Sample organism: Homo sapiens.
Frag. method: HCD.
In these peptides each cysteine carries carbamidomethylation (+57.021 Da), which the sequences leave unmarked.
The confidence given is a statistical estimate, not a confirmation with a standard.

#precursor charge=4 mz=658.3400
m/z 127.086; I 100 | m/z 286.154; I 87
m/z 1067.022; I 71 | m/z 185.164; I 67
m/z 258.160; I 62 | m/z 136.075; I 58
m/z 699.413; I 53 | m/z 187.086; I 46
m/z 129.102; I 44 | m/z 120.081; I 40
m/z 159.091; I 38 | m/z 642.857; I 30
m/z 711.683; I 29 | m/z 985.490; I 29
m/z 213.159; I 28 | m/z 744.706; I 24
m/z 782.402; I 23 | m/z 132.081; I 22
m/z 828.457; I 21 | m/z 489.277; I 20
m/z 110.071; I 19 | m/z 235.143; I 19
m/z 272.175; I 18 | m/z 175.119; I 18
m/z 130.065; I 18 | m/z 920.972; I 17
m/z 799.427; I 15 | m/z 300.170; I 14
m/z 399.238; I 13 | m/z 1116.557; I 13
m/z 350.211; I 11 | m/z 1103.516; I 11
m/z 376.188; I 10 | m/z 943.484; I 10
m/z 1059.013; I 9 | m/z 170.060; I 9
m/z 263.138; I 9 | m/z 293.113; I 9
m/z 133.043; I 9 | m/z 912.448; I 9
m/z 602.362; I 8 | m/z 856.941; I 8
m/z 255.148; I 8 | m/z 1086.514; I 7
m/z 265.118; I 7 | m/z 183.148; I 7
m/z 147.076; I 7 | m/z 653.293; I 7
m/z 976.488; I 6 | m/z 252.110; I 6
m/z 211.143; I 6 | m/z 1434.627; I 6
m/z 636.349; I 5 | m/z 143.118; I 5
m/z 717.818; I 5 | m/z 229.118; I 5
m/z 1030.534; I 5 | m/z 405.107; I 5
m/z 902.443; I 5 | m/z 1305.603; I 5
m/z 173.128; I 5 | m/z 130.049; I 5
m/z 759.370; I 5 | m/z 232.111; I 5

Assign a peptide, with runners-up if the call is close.
VWLVYEQDRPLKCDEPILSNR (prob. 0.99)

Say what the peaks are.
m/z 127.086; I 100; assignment ? | m/z 286.154; I 87; assignment b2
m/z 1067.022; I 71; assignment y17^2 | m/z 185.164; I 67; assignment internal LV-28
m/z 258.160; I 62; assignment a2 | m/z 136.075; I 58; assignment immonium Y
m/z 699.413; I 53; assignment y6 | m/z 187.086; I 46; assignment ?
m/z 129.102; I 44; assignment ? | m/z 120.081; I 40; assignment ?
m/z 159.091; I 38; assignment immonium W | m/z 642.857; I 30; assignment ?
m/z 711.683; I 29; assignment y17^3 | m/z 985.490; I 29; assignment y16^2
m/z 213.159; I 28; assignment internal LV | m/z 744.706; I 24; assignment y18^3
m/z 782.402; I 23; assignment y19^3 | m/z 132.081; I 22; assignment ?
m/z 828.457; I 21; assignment y7 | m/z 489.277; I 20; assignment y4
m/z 110.071; I 19; assignment ? | m/z 235.143; I 19; assignment internal VY-28
m/z 272.175; I 18; assignment internal WL-28 | m/z 175.119; I 18; assignment y1
m/z 130.065; I 18; assignment ? | m/z 920.972; I 17; assignment y15^2
m/z 799.427; I 15; assignment y13^2 | m/z 300.170; I 14; assignment internal WL
m/z 399.238; I 13; assignment b3 | m/z 1116.557; I 13; assignment y18^2
m/z 350.211; I 11; assignment y6^2 | m/z 1103.516; I 11; assignment y9
m/z 376.188; I 10; assignment ? | m/z 943.484; I 10; assignment y8
m/z 1059.013; I 9; assignment ? | m/z 170.060; I 9; assignment ?
m/z 263.138; I 9; assignment internal VY | m/z 293.113; I 9; assignment internal YE
m/z 133.043; I 9; assignment immonium C(cam) | m/z 912.448; I 9; assignment y15-17^2
m/z 602.362; I 8; assignment y5 | m/z 856.941; I 8; assignment y14^2
m/z 255.148; I 8; assignment ? | m/z 1086.514; I 7; assignment ?
m/z 265.118; I 7; assignment internal YE-28 | m/z 183.148; I 7; assignment internal PL-28
m/z 147.076; I 7; assignment ? | m/z 653.293; I 7; assignment ?
m/z 976.488; I 6; assignment y16-18^2 | m/z 252.110; I 6; assignment ?
m/z 211.143; I 6; assignment internal PL | m/z 1434.627; I 6; assignment ?
m/z 636.349; I 5; assignment ? | m/z 143.118; I 5; assignment ?
m/z 717.818; I 5; assignment ? | m/z 229.118; I 5; assignment ?
m/z 1030.534; I 5; assignment ? | m/z 405.107; I 5; assignment internal CDE
m/z 902.443; I 5; assignment ? | m/z 1305.603; I 5; assignment ?
m/z 173.128; I 5; assignment ? | m/z 130.049; I 5; assignment ?
m/z 759.370; I 5; assignment ? | m/z 232.111; I 5; assignment ?

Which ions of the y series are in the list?
y1, y4, y5, y6, y7, y8, y9, y13, y14, y15, y16, y17, y18 and y19.